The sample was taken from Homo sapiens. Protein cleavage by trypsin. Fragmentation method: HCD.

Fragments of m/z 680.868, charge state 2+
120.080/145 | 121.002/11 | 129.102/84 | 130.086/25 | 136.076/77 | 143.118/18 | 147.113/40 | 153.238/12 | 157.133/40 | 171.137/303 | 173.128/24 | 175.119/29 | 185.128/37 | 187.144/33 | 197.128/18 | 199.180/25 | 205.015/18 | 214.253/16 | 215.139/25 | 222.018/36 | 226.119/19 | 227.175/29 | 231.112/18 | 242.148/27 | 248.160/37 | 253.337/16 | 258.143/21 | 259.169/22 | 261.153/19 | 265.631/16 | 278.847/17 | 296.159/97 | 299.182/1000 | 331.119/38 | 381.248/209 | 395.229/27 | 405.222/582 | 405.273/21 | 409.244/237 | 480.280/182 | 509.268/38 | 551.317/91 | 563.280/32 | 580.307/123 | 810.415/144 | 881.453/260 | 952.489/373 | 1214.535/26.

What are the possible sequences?
[Gln->pyro-Glu]-QIAIAAMVANFTK (0.99)

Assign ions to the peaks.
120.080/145 imm F | 121.002/11 ? | 129.102/84 y1-18 | 130.086/25 y1-17 | 136.076/77 ? | 143.118/18 ? | 147.113/40 y1 | 153.238/12 ? | 157.133/40 ? | 171.137/303 ? | 173.128/24 ? | 175.119/29 ? | 185.128/37 ? | 187.144/33 ? | 197.128/18 a2 | 199.180/25 ? | 205.015/18 ? | 214.253/16 ? | 215.139/25 ? | 222.018/36 ? | 226.119/19 ? | 227.175/29 ? | 231.112/18 ? | 242.148/27 ? | 248.160/37 y2 | 253.337/16 ? | 258.143/21 ? | 259.169/22 ? | 261.153/19 ? | 265.631/16 ? | 278.847/17 ? | 296.159/97 b3 | 299.182/1000 ? | 331.119/38 ? | 381.248/209 a4 | 395.229/27 y3 | 405.222/582 ? | 405.273/21 ? | 409.244/237 b4 | 480.280/182 b5 | 509.268/38 y4 | 551.317/91 b6 | 563.280/32 y5-17 | 580.307/123 y5 | 810.415/144 y7 | 881.453/260 y8 | 952.489/373 y9 | 1214.535/26 ?.

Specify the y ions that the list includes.
y1, y2, y3, y4, y5, y7, y8 and y9.

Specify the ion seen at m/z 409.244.
The ion b4 gives the peak at m/z 409.244; it corresponds to the first 4 residues (QIAI), charge 1+.

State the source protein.
Thimet oligopeptidase (THOP1, P52888), residues 442 to 454.